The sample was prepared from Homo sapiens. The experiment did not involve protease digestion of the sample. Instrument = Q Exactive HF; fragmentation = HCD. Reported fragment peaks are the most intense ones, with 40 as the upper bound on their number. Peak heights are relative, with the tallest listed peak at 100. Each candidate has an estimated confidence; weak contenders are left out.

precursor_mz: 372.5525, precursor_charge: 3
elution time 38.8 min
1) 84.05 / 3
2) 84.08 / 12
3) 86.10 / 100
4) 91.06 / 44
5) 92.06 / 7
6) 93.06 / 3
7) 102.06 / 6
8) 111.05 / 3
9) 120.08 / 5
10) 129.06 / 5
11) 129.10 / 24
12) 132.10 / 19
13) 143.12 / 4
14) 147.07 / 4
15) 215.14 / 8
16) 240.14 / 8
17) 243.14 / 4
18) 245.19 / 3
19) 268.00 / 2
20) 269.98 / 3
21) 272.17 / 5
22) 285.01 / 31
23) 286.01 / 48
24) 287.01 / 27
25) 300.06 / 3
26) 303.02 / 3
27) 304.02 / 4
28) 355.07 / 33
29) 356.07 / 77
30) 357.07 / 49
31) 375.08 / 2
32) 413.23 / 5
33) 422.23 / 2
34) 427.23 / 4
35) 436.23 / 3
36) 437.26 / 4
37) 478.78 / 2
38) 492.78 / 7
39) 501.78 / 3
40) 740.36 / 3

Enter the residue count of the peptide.
9 residues long.

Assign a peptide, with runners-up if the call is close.
1) LEKENKELL: 99%

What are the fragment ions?
132.10 -> y_1; 245.19 -> y_2; 437.26 -> y_7 2+; 501.78 -> y_8 2+; 243.14 -> b_2; 436.23 -> b_7 2+; 492.78 -> b_8 2+; 427.23 -> b_7-H2O 2+; 215.14 -> a_2; 84.05 -> Imm-E-H2O; 84.08 -> Imm-K-NH3; 86.10 -> Imm-L/I; 102.06 -> Imm-E

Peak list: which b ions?
b2, b7 and b8.

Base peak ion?
Peak at m/z 86.10, assigned Imm-L/I: the immonium ion of leucine or isoleucine.

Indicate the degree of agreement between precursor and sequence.
Theoretical m/z = 372.5484, thus error = +11.0 ppm.